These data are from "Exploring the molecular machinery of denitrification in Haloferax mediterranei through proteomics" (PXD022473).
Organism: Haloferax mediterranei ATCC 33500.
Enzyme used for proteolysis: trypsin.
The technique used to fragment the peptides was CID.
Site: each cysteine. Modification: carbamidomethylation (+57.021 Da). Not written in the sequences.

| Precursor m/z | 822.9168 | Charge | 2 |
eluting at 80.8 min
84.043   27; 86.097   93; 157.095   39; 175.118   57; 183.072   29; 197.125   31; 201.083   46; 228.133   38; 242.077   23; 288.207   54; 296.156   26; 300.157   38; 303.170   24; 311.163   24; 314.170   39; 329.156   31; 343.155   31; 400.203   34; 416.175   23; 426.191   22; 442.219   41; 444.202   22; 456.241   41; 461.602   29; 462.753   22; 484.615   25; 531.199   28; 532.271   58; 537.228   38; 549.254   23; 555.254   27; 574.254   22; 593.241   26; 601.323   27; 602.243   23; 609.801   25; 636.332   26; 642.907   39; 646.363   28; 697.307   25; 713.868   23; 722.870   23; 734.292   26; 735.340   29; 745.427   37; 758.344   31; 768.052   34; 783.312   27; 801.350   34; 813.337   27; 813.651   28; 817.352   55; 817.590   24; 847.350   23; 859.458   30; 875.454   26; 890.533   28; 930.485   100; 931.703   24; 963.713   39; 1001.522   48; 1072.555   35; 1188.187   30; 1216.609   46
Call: EAIDSGAAADVLEDLR [90%]
Modifications: none; Chemical formula: C68H113N19O28; Calculated mass: 1643.8002 Da; Precursor mass error: +11.4 ppm; Share of listed intensity explained: 34%; Bond coverage: 10 of 15; Species: Haloferax mediterranei; Neutral mass: 1643.819 Da; Order not shown by the fragments: E1-A2, S5-G6, D10-L12, E13-D14
Interpreted peaks: 84.043 E-H2O immonium, 86.097 L/I immonium, 175.118 y1, 201.083 b2, 288.207 y2, 296.156 b3-H2O, 314.170 b3, 532.271 y4, 697.307 b8-H2O, 713.868 y14-H2O++, 722.870 y14++, 859.458 y7, 930.485 y8, 1001.522 y9, 1072.555 y10, 1216.609 y12